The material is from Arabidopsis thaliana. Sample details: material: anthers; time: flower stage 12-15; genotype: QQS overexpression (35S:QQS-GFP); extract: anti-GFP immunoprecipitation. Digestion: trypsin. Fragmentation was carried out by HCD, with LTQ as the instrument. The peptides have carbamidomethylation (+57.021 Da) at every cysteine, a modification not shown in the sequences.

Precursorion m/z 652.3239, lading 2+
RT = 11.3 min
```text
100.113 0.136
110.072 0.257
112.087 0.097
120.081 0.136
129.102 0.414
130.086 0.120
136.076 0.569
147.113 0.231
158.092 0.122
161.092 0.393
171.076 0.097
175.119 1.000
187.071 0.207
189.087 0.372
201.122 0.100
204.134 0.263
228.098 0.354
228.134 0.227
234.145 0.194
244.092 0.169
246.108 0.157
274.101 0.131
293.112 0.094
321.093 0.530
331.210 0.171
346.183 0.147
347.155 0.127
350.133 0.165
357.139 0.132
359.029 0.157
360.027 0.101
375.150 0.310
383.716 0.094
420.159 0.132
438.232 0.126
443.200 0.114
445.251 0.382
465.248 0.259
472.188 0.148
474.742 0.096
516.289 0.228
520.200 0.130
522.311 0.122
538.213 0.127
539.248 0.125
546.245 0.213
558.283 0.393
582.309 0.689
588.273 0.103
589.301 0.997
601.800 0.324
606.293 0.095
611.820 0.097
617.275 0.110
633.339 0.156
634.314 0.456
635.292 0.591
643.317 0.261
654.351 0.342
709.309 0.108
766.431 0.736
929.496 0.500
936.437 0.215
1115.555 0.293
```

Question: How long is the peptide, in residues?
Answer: A total of 12 residues.

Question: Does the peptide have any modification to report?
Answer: No, there is none to report.

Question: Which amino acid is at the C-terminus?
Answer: Arginine [R].

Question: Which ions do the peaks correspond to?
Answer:
175.119 y1
331.210 y3
445.251 y4
582.309 y5
766.431 y7
383.716 y7 2+
929.496 y8
465.248 y8 2+
1115.555 y10
558.283 y10 2+
601.800 y11 2+
189.087 b2
246.108 b3
375.150 b4
538.213 b5
158.092 y1-NH3
171.076 b2-H2O
228.098 b3-H2O
357.139 b4-H2O
520.200 b5-H2O
161.092 a2
347.155 a4
643.317 parent-H2O 2+
187.071 GE internal
274.101 SGE internal
293.112 EY internal
350.133 GEY internal
110.072 imm. H
112.087 imm. R-NH3
136.076 imm. Y

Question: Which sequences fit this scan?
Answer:
1) TSGEYLAHNGVR: 99%

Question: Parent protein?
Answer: Probable 2,3-bisphosphoglycerate-independent phosphoglycerate mutase 2 (PGM2, Q9M9K1), residues 342 to 353; number of other genes with the same peptide: 1.

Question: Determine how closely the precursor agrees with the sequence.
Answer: Calc. m/z 652.3231, error +1.2 ppm.

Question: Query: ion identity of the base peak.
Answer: m/z: 175.119 | Ion: y1 | Description: the last residue (R), charge 1+